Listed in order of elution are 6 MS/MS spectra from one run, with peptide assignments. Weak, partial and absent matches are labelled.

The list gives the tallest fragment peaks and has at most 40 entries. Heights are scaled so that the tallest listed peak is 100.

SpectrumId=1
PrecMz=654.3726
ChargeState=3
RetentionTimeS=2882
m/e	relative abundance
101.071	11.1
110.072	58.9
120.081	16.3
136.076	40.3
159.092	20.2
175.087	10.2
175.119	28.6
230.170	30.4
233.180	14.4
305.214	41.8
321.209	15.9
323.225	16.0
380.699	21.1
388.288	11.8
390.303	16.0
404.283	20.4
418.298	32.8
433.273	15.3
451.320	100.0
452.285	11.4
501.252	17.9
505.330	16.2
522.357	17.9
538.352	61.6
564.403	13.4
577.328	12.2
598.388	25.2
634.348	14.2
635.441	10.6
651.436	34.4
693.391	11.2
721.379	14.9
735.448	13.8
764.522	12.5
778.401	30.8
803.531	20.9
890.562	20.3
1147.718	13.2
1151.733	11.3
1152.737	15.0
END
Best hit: (tmtpro)-QM(ox)LYQAGLHFK(tmtpro) as its M+1 isotope
Match probability: 0.99
Other contenders: none found
Modified residues: a TMTpro tag on the N-terminus, oxidation on M2 and a TMTpro tag on K11
From protein: Beta-mannosidase (MANBA, O00462)
Position in protein: 594-604
Residues the ladder does not order: M2-L3, Y4-L8
What each peak is: 451.320 -> y1 | 598.388 -> y2 | 735.448 -> y3 | 433.273 -> b1 | 693.391 -> b3 | 101.071 -> imm(Q) | 110.072 -> imm(H) | 120.081 -> imm(F) | 136.076 -> imm(Y) | 305.214 -> intact tag

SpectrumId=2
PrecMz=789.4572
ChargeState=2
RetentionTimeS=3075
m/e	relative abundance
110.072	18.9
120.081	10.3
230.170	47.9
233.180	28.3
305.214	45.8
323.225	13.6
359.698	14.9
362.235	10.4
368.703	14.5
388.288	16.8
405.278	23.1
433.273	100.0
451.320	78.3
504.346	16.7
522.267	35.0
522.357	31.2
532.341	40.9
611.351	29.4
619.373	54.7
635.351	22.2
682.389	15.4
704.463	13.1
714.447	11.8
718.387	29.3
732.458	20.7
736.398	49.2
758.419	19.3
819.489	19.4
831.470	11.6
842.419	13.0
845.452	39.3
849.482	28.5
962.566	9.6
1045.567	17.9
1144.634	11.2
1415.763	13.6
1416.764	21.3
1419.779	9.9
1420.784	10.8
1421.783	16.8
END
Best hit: (tmtpro)-QVSISFC(cam)K(tmtpro) as its M+1 isotope
Match probability: 0.99
Other contenders: none found
Modified residues: a TMTpro tag on the N-terminus, carbamidomethylation on C7 and a TMTpro tag on K8
From protein: 60S ribosomal export protein NMD3 (NMD3, Q96D46)
Position in protein: 49-56
Residues the ladder does not order: none
What each peak is: 451.320 -> y1 | 611.351 -> y2 | 758.419 -> y3 | 845.452 -> y4 | 1045.567 -> y6 | 1144.634 -> y7 | 433.273 -> b1 | 532.341 -> b2 | 619.373 -> b3 | 732.458 -> b4 | 819.489 -> b5 | 714.447 -> b4-H2O | 405.278 -> a1 | 504.346 -> a2 | 704.463 -> a4 | 120.081 -> imm(F) | 305.214 -> intact tag

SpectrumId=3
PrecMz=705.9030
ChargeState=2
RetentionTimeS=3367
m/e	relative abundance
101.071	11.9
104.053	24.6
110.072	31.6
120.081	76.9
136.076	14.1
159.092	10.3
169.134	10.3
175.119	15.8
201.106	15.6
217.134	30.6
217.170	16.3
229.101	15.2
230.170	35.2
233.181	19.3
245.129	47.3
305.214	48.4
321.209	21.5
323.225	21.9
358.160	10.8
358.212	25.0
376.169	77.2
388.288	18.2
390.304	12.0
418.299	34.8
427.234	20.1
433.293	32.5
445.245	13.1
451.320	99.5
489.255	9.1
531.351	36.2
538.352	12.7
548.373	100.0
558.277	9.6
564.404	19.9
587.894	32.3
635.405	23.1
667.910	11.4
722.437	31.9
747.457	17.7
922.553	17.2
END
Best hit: MPFLSISSPK(tmtpro)
Match probability: 0.99
Other contenders: none found
Modified residues: a TMTpro tag on K10
Mass error: +0.1 ppm
From protein: Neuroblast differentiation-associated protein AHNAK (AHNAK, Q09666)
Position in protein: 3405-3414
Residues the ladder does not order: M1-P2, S5-I6
What each peak is: 451.320 -> y1 | 548.373 -> y2 | 635.405 -> y3 | 722.437 -> y4 | 922.553 -> y6 | 229.101 -> b2 | 376.169 -> b3 | 489.255 -> b4 | 531.351 -> y2-NH3 | 358.160 -> b3-H2O | 558.277 -> b5-H2O | 201.106 -> a2 | 217.134 -> int(PF-CO) | 245.129 -> int(PF) | 358.212 -> int(PFL) | 445.245 -> int(PFLS) | 104.053 -> imm(M) | 120.081 -> imm(F) | 305.214 -> intact tag

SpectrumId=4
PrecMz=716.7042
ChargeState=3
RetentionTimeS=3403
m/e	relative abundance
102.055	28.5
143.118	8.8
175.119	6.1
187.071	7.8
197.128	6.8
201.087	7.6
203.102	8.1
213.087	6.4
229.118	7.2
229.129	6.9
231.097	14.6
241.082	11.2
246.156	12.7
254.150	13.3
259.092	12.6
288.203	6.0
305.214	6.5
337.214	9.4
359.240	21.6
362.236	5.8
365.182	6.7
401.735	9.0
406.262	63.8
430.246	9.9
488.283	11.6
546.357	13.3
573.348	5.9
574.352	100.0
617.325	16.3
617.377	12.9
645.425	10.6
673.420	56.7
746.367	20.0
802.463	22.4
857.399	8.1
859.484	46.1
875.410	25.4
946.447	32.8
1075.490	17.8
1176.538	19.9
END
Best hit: (tmtpro)-TPAVEGLTEAEEEELRA
Match probability: 0.99
Other contenders: none found
Modified residues: a TMTpro tag on the N-terminus
Mass error: -0.5 ppm
From protein: Tumor protein D54 (TPD52L2, O43399)
Position in protein: 35-51
Residues the ladder does not order: P2-A3, R16-A17
What each peak is: 246.156 -> y2 | 359.240 -> y3 | 488.283 -> y4 | 617.325 -> y5 | 746.367 -> y6 | 875.410 -> y7 | 946.447 -> y8 | 1075.490 -> y9 | 1176.538 -> y10 | 406.262 -> b1 | 574.352 -> b3 | 673.420 -> b4 | 802.463 -> b5 | 859.484 -> b6 | 229.129 -> y2-NH3 | 857.399 -> y7-H2O | 546.357 -> a3 | 645.425 -> a4 | 187.071 -> int(EG) | 201.087 -> int(EA) | 203.102 -> int(TE-CO) | 213.087 -> int(TE-H2O) | 229.118 -> int(VE) | 231.097 -> int(TE) | 241.082 -> int(EE-H2O) | 259.092 -> int(EE) | 102.055 -> imm(E) | 305.214 -> intact tag

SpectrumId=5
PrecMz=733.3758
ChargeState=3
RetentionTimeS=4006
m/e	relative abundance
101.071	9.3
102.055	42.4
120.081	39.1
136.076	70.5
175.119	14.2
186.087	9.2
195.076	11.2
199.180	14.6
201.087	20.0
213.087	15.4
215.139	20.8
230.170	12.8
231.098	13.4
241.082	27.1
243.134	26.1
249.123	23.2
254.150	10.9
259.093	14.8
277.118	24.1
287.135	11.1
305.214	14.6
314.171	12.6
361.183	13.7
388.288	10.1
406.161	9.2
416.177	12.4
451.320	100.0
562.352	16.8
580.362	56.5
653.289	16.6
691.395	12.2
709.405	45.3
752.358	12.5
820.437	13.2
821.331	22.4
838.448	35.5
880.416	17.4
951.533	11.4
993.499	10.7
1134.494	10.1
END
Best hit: FEETGQELAELLEEEK(tmtpro)
Match probability: 0.99
Other contenders: none found
Modified residues: a TMTpro tag on K16
Mass error: +4.2 ppm
From protein: ADP-ribosylation factor-like protein 3 (ARL3, P36405)
Position in protein: 100-115
Residues the ladder does not order: F1-E2, T4-E7, L8-E10
What each peak is: 451.320 -> y1 | 580.362 -> y2 | 709.405 -> y3 | 838.448 -> y4 | 951.533 -> y5 | 277.118 -> b2 | 406.161 -> b3 | 821.331 -> b7 | 1134.494 -> b10 | 562.352 -> y2-H2O | 691.395 -> y3-H2O | 820.437 -> y4-H2O | 249.123 -> a2 | 186.087 -> int(GQ) | 201.087 -> int(AE) | 213.087 -> int(ET-H2O) | 215.139 -> int(EL-CO) | 231.098 -> int(ET) | 241.082 -> int(EE-H2O) | 243.134 -> int(EL) | 259.093 -> int(EE) | 287.135 -> int(TGQ) | 314.171 -> int(ELA) | 416.177 -> int(ETGQ) | 101.071 -> imm(Q) | 102.055 -> imm(E) | 120.081 -> imm(F) | 305.214 -> intact tag

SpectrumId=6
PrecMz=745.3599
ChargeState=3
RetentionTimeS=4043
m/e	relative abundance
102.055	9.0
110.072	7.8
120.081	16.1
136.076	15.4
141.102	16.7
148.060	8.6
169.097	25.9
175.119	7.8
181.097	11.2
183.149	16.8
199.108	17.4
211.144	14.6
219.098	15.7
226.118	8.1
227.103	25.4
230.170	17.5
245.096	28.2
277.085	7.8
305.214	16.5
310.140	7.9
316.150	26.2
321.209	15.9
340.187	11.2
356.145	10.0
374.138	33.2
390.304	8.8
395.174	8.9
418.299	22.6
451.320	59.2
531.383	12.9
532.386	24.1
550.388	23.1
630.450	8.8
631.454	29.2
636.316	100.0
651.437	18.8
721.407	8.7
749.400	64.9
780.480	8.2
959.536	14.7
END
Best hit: (tmtpro)-DTDIPLLN(deam)TQEPM(ox)EPAE
Match probability: 0.45
Other contenders: (tmtpro)-DTDIPLLNTQ(deam)EPM(ox)EPAE [0.15]
What each peak is, taking the likeliest candidate: 148.060 -> y1 | 219.098 -> y2 | 316.150 -> y3 | 636.316 -> b3 | 749.400 -> b4 | 959.536 -> b6 | 721.407 -> a4 | 374.138 -> int(EPM(ox)) | 102.055 -> imm(E) | 305.214 -> intact tag

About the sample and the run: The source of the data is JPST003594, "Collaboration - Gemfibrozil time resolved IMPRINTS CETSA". Sample: Homo sapiens. Recorded for this sample: strain: PC3; fraction: 17. Protease used: trypsin. For these measurements the instrument was Q Exactive and fragmentation was done by HCD.